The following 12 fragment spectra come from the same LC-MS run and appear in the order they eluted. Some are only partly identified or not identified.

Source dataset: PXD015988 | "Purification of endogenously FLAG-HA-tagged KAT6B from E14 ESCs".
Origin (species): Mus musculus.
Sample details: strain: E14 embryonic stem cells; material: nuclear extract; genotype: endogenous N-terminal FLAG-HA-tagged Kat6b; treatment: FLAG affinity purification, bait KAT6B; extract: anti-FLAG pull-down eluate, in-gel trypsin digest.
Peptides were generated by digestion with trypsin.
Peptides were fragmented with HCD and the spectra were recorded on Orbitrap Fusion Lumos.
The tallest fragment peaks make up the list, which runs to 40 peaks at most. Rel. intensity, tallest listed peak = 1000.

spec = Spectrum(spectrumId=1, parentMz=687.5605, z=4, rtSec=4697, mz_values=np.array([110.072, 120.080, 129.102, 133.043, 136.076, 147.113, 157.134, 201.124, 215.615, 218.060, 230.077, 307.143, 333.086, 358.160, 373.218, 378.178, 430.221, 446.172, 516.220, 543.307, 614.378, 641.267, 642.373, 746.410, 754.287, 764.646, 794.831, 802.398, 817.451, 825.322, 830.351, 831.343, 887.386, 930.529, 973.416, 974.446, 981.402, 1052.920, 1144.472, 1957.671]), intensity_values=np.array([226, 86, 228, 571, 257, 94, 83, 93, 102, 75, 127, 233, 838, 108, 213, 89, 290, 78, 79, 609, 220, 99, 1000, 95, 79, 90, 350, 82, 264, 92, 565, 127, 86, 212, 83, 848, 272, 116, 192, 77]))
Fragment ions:
y1: 147.113
y2: 307.143
y3: 378.178
y6: 754.287
y7: 825.322
y9: 981.402
y10: 1144.472
y11^2: 641.267
y14^2: 794.831
y15^2: 830.351
y19^2: 1052.920
b3: 430.221
b3^2: 215.615
b4: 543.307
b5: 642.373
b6: 802.398
b8: 974.446
y1-18: 129.102
a5: 614.378
internal-C[+57.0215]G: 218.060
internal-C[+57.0215]GD: 333.086
internal-C[+57.0215]GDI: 446.172
immonium H: 110.072
immonium C(cam): 133.043
immonium Y: 136.076
Sequence: RLC[+57.0215]LVC[+57.0215]GDIASGYHYGVASC[+57.0215]EAC[+57.0215]K as its M+1 isotope, 0.99
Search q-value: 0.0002; Residues the ladder does not order: R1-C3, G7-D8, S11-Y13, G16-V17, S19-E21

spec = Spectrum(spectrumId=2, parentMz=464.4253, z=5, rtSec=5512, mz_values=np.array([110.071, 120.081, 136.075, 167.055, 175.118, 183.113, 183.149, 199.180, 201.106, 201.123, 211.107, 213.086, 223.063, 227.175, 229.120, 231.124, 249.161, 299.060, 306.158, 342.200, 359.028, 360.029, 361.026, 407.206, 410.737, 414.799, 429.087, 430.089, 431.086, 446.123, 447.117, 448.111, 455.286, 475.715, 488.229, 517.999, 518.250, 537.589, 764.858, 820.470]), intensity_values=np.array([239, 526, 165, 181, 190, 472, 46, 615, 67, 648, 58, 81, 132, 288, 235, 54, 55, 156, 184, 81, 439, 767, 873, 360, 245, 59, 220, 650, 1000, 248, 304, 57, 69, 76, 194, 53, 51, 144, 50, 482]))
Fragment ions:
y1: 175.118
y2: 306.158
y3: 407.206
b2: 229.120
y8-18^2: 475.715
b2-18: 211.107
a2: 201.123
immonium H: 110.071
immonium F: 120.081
immonium Y: 136.075
Sequence: EVPDYLDHIKHPMDFATMR as its M+3 isotope, 0.45

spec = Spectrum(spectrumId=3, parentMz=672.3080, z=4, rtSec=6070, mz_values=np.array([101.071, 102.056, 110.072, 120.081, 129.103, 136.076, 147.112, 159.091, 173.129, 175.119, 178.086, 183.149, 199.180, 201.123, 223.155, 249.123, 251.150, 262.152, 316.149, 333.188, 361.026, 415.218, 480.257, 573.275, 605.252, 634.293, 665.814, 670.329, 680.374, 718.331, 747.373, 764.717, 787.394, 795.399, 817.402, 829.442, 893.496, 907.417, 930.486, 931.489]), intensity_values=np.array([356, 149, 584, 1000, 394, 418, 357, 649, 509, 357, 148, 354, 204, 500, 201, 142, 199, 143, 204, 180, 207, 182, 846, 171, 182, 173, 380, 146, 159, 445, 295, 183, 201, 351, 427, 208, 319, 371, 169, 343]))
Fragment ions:
y1: 175.119
y2: 262.152
y3: 333.188
y4: 480.257
y6: 680.374
y7: 795.399
b2: 251.150
b10^2: 665.814
y8-17: 907.417
a2: 223.155
internal-SL-28: 173.129
internal-SL: 201.123
internal-DSL: 316.149
immonium E: 102.056
immonium H: 110.072
immonium F: 120.081
immonium Y: 136.076
Sequence: HLEYYLLHC[+57.0215]TPMDSQ[+0.9840]DSLFASR as its M+2 isotope, 0.75 / HLEYYLLHC[+57.0215]TPMDSQDSLFASR as its M+3 isotope, 0.15
Either deamidation, or the instrument picked a heavier isotope.

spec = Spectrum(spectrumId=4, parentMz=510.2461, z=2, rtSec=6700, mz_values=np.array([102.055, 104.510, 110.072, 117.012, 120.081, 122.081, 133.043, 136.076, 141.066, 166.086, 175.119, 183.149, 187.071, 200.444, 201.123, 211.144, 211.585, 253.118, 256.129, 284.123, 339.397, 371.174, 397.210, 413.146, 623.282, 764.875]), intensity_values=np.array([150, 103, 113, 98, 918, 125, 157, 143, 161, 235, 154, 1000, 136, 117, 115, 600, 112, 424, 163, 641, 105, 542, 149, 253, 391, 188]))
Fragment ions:
y1: 166.086
y2: 253.118
y3: 413.146
y5: 623.282
b2: 187.071
b3: 284.123
b4: 397.210
a3: 256.129
internal-PI-28: 183.149
internal-PI: 211.144
internal-PIC[+57.0215]: 371.174
immonium F: 120.081
immonium C(cam): 133.043
Sequence: ADPIPIC[+57.0215]SF, 0.99
Error: -1.7 ppm; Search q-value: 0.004; Residues the ladder does not order: A1-D2, P5-I6

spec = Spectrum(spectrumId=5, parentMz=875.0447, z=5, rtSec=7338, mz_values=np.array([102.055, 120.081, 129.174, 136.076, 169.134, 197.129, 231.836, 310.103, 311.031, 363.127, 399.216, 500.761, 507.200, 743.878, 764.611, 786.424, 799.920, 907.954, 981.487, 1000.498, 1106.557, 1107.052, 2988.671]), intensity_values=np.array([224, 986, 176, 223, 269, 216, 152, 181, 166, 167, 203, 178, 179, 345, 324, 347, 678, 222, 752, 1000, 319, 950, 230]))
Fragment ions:
y8: 1000.498
y8^2: 500.761
y19^2: 1106.557
b14^2: 799.920
b17^2: 981.487
b16-18^2: 907.954
internal-PV-28: 169.134
internal-PV: 197.129
immonium E: 102.055
immonium F: 120.081
immonium Y: 136.076
y19^2 13C: 1107.052
Sequence: KTLEQLQEKDTGNIFSEPVPLSEVTELDEVPDYLDHIK as its M+2 isotope, 0.60

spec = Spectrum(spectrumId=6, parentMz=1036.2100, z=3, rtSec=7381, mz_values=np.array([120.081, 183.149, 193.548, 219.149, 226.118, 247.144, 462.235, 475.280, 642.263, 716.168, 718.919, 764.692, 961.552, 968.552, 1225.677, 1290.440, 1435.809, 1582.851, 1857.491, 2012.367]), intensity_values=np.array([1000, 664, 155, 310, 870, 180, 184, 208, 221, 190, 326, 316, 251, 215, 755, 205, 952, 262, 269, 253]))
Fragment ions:
y9: 968.552
b2: 247.144
b4: 462.235
a2: 219.149
internal-PQ: 226.118
immonium F: 120.081
Sequence: FVNTQTQGC[+57.0215]FPQLFPISAVTNSGVHLLK as its M+3 isotope, 0.55

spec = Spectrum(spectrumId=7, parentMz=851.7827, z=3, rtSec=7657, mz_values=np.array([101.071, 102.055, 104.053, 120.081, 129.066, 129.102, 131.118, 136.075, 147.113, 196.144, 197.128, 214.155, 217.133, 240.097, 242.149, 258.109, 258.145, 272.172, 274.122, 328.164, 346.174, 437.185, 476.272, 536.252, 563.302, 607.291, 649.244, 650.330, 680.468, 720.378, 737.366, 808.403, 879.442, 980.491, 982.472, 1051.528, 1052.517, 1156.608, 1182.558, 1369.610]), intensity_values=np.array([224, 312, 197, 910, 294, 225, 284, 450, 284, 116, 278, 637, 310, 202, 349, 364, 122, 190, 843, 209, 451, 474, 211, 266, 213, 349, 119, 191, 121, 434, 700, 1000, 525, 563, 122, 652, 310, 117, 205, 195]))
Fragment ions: none
Sequence: none found

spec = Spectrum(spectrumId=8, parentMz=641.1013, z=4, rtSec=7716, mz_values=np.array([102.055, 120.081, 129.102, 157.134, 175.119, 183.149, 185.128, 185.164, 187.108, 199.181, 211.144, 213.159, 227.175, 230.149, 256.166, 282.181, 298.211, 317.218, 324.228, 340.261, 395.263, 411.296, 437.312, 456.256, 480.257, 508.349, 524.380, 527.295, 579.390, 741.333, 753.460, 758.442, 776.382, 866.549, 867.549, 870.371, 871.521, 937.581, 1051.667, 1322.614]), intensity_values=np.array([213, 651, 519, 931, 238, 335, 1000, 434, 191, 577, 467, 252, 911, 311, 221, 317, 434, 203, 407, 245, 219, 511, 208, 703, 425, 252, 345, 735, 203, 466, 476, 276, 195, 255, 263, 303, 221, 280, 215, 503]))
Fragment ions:
y1: 175.119
y4: 480.257
y6: 741.333
y7: 870.371
y12: 1322.614
y14^2: 776.382
b2: 185.128
b3: 256.166
b6: 579.390
a2: 157.134
internal-LAP: 282.181
internal-LLA: 298.211
internal-PLL: 324.228
internal-LLL: 340.261
internal-LAPL: 395.263
internal-LLLA: 411.296
internal-PLLL: 437.312
internal-PLLLA: 508.349
immonium E: 102.055
immonium F: 120.081
Sequence: ALAPLLLAFVTKPNGALETC[+57.0215]SFAR as its M+1 isotope, 0.85
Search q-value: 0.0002; Residues the ladder does not order: A1-L2, P4-L6, L7-V10, T11-K12, P13-L17, T19-C20, S21-A23

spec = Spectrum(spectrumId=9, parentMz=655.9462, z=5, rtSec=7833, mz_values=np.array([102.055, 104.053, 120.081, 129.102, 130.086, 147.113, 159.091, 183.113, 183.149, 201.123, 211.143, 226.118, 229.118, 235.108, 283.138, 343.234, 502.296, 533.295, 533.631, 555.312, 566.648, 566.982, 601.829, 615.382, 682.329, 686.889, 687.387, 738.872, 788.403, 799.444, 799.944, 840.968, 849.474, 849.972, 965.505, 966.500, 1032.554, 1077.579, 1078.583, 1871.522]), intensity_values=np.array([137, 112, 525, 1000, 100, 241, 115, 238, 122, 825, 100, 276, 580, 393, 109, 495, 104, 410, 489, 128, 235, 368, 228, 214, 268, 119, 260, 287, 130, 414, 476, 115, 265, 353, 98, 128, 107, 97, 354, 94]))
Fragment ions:
y1: 147.113
y3: 343.234
y5: 555.312
y11^2: 601.829
y13^2: 686.889
y15^2: 799.444
y15^3: 533.295
y16^2: 849.972
y16^3: 566.982
b11^2: 682.329
b12^2: 738.872
b13^2: 788.403
y1-18: 129.102
y1-17: 130.086
y16-18^2: 840.968
b2-17: 211.143
internal-VT-18: 183.113
internal-VT: 201.123
internal-PQ: 226.118
internal-DI: 229.118
internal-PQG: 283.138
immonium E: 102.055
immonium M: 104.053
immonium F: 120.081
immonium W: 159.091
y15^3 13C: 533.631
y13^2 13C: 687.387
y15^2 13C: 799.944
Sequence: VKFEDIKDWSDLVTPQGIMGIFAKPDPVK as its M+2 isotope, 0.85
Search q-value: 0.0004; Residues the ladder does not order: V1-D11, P15-Q16, G17-I18, M19-K24, P25-D26, P27-V28

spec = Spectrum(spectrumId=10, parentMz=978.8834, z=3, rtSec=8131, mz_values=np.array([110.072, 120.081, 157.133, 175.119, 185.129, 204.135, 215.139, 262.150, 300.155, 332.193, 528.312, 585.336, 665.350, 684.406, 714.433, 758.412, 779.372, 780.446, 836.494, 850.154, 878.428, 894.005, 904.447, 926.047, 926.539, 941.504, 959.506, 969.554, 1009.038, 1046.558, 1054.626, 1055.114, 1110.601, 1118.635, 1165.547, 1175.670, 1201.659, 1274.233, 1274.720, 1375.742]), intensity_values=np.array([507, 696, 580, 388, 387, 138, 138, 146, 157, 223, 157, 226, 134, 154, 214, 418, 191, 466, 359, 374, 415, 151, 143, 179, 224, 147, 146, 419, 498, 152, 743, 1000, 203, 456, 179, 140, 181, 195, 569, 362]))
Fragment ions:
y2: 204.135
y4: 332.193
y6: 528.312
y7: 585.336
y8: 684.406
y19^2: 926.047
y20^2: 969.554
y22^2: 1054.626
y23^2: 1118.635
y26^2: 1274.233
b2: 185.129
b3: 300.155
a2: 157.133
immonium F: 120.081
Sequence: ALDSPTLQGLSFIARPGELLAVVGPVGAGK as its M+1 isotope, 0.85
Residues the ladder does not order: A1-L2, P5-L7, G9-L10, F12-V22, P25-V26, G27-A28, G29-K30

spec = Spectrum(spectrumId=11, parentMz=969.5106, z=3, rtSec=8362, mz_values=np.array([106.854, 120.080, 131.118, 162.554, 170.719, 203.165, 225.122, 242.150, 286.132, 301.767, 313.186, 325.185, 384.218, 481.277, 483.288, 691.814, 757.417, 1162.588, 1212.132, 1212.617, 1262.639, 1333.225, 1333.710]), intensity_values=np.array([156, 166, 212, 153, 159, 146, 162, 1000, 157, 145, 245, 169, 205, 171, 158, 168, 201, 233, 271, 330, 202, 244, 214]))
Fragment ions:
y20^2: 1162.588
y21^2: 1212.132
b2: 242.150
b3: 313.186
b4: 384.218
b5: 483.288
b2-17: 225.122
immonium F: 120.080
Sequence: LQAAVVQTFIDC[+57.0215]ASDIGRVPDFILEK as its M+1 isotope, 0.60

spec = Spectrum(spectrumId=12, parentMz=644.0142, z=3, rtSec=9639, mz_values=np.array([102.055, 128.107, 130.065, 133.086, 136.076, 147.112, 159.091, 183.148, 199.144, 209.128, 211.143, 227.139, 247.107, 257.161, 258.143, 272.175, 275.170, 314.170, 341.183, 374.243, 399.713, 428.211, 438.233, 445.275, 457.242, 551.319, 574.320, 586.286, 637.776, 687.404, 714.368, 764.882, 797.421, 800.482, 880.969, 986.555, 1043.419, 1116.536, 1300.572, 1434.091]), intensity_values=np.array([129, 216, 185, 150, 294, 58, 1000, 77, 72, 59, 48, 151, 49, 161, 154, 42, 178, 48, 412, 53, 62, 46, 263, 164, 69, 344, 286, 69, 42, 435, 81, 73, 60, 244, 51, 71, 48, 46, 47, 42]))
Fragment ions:
y1: 147.112
y2: 275.170
y3: 374.243
y4: 445.275
y5: 574.320
y6: 687.404
y7: 800.482
y8: 986.555
b2: 227.139
b3: 341.183
b4: 438.233
b5: 551.319
b6: 714.368
y2-18: 257.161
y2-17: 258.143
b2-18: 209.128
b7-18: 797.421
a1: 128.107
a2: 199.144
internal-PL-28: 183.148
internal-PL: 211.143
internal-LEA: 314.170
internal-EAVQ: 428.211
immonium E: 102.055
immonium Y: 136.076
immonium W: 159.091
Sequence: [+42.0106]-LANPLYTEWILEAVQK, 0.90
Error: -2.1 ppm; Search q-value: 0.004; Residues the ladder does not order: L1-A2, T7-E8